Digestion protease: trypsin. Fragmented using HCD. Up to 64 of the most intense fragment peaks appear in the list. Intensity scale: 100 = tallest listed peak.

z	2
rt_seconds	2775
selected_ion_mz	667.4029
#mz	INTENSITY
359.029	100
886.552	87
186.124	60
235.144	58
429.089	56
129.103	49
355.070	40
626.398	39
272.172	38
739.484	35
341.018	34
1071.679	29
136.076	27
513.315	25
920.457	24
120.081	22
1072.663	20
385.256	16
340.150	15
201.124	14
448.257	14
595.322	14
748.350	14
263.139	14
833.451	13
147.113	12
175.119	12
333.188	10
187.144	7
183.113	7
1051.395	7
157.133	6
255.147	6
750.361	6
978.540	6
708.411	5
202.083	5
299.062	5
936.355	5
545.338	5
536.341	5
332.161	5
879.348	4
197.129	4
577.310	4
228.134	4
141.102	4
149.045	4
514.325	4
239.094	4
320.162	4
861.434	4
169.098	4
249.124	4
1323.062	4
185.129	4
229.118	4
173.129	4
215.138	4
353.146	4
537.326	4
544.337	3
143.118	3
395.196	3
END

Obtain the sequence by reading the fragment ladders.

Charge 2+ and m/z 667.4029 put the neutral mass of the precursor at 1332.791 Da.

y series | from C-terminus | start H2O + H+ (19.018):
y1 175.119: +156.101 = R
y2 272.172: +97.053 = P
y3 385.256: +113.084 = L/I
y4 513.315: +128.059 = Q
y5 626.398: +113.083 = L/I
y6 739.484: +113.086 = L/I
y7 886.552: +147.068 = F
y9 1071.679: +185.127 = a gap that may be G + K (this step gives no order)
Last y ion to whole peptide (MH+): 262.12 = a gap that may be V + Y (this step gives no order)

b series, read from the N-terminus, starting from a proton (1.007):
b2 263.139: +262.132 = a gap that may be V + Y (this step gives no order)
b3 320.162: +57.023 = G
b4 448.257: +128.095 = K
b5 595.322: +147.065 = F
b6 708.411: +113.089 = L/I

Partial sequence: <gap 262.132>GKFLLQLPR. I and L are not distinguished.

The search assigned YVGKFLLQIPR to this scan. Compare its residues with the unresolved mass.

YV weighs 262.132, for the gap of 262.132.
Whole peptide: calculated 1332.792 Da, measured 1332.791.

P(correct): 99%
Peak labels: y1 +R (175.119) | y2 +P (272.172) | y3 +I (385.256) | y4 +Q (513.315) | y5 +L (626.398) | y6 +L (739.484) | y7 +F (886.552) | y9 +GK (1071.679) | y9^2 (536.341) | b2 +YV (263.139) | b3 +G (320.162) | b4 +K (448.257) | b5 +F (595.322) | b6 +L (708.411) | y2-NH3 (255.147) | b5-H2O (577.310) | a2 (235.144) | int. GK (186.124) | immonium F (120.081) | immonium Y (136.076)